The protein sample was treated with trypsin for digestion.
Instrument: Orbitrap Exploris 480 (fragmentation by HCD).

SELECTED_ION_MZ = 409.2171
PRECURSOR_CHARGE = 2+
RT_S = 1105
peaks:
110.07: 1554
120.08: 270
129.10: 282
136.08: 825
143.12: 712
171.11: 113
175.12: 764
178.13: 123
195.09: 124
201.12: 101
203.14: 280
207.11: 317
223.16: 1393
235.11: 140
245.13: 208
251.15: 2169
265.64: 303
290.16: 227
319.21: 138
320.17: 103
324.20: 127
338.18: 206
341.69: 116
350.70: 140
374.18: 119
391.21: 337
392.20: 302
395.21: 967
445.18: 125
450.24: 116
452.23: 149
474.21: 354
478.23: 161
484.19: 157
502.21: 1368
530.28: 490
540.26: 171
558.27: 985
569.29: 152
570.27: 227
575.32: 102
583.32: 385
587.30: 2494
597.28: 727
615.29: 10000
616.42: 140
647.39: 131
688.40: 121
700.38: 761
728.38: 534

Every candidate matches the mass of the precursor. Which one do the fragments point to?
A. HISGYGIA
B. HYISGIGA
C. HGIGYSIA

The answer is HISGYGIA, option A. Matched fragment ions of the b and y series: 7 for A, 2 for B and 4 for C.

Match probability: 99%
Identified fragments:
110.07: imm H
136.08: imm Y
143.12: int. GI-CO
171.11: int. GI
201.12: int. IS
203.14: y2
223.16: a2
251.15: b2
320.17: b3-H2O
338.18: b3
395.21: b4
530.28: a5
540.26: b5-H2O
558.27: b5
587.30: a6
597.28: b6-H2O
615.29: b6
700.38: a7
728.38: b7